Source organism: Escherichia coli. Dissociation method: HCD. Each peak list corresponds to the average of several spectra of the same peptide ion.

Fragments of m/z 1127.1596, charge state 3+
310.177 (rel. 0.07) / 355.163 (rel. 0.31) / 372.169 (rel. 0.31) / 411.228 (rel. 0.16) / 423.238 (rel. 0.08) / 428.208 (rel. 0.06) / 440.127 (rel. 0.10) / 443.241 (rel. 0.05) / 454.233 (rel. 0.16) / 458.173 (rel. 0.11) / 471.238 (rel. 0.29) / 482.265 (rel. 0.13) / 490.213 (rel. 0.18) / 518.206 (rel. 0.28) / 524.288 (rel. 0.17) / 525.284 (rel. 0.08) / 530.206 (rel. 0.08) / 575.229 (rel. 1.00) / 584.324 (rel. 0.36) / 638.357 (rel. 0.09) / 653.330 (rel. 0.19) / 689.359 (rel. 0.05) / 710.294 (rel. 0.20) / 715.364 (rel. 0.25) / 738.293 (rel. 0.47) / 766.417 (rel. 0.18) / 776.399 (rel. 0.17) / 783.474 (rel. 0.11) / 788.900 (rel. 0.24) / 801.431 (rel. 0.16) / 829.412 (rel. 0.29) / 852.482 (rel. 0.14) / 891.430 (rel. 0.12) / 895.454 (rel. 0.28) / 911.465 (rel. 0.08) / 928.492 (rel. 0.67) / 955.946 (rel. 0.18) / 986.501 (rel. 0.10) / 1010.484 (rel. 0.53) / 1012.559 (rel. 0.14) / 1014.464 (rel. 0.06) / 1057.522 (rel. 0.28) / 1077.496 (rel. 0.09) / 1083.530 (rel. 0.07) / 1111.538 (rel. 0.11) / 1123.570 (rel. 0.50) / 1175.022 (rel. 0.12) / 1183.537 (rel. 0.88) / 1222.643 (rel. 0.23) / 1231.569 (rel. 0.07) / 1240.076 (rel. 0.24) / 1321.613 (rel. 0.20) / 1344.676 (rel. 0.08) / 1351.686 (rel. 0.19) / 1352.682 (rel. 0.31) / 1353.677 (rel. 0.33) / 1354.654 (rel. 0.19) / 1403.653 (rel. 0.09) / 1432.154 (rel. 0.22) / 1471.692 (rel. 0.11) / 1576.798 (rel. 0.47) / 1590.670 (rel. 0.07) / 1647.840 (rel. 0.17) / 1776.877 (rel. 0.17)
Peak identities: 310.177 y2 +YK, 411.228 y3 +T, 482.265 y4 +A, 776.399 y6 +FF, 891.430 y7 +D, 955.946 y16(2+), 1077.496 y18(2+) +QD, 1183.537 y20(2+) +PD, 1240.076 y21(2+) +L, 1321.613 y22(2+) +Y, 518.206 b4, 575.229 b5 +G, 738.293 b6 +Y, 1175.022 y20-17(2+), 1231.569 y21-17(2+), 490.213 a4, 710.294 a6, 454.233 int. LPDQ
Ranking:
- Q(-17.03)GYWGYYLPDQDHGPEHSEFVDFFATYK	strong
PTMs: cyclisation to pyroglutamate on Q1
Chemical formula: C161H203N35O47
Intensity explained: 34%
Backbone bonds with an ion: 12 of 27
Source protein: Lipid A biosynthesis myristoyltransferase (lpxM, P24205)
Position in protein: 200-227
Species: Escherichia coli